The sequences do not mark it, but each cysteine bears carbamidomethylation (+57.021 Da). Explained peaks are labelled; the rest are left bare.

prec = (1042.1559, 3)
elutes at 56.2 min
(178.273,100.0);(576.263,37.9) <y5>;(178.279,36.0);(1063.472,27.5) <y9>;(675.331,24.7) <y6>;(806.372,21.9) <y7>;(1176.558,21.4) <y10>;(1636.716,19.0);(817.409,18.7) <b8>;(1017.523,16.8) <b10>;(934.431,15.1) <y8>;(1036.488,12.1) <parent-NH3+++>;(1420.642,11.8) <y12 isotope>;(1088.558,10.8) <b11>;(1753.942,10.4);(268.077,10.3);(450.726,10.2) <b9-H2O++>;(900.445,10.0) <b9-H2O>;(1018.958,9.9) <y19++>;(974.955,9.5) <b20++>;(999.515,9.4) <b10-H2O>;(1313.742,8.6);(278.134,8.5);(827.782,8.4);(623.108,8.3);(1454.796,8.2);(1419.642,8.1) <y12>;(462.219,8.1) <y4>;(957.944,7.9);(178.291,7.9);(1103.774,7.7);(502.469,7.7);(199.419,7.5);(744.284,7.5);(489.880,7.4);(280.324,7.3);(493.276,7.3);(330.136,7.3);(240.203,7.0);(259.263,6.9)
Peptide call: ATNKDSSITVAGSSGLSENEIEQMVNDAEK [0.90]
Formula: C126H210N36O54S; Monoisotopic mass: 3123.4514 Da; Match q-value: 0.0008; Neutral mass: 3123.446 Da; Residues whose order the peaks leave open: A1-I8, T9-V10, G12-E18, N19-E20, D27-K30

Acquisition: The specimen is from Saccharomyces cerevisiae. Sample conditions: material: purified proteins (cohesin, Tof1-Csm3, Chl1); treatment: with Mrc1; extract: size exclusion chromatography crosslink enrichment; fraction: SEC fraction 7. Proteolytic enzyme: trypsin. Mass spectrometer: Orbitrap Fusion Lumos.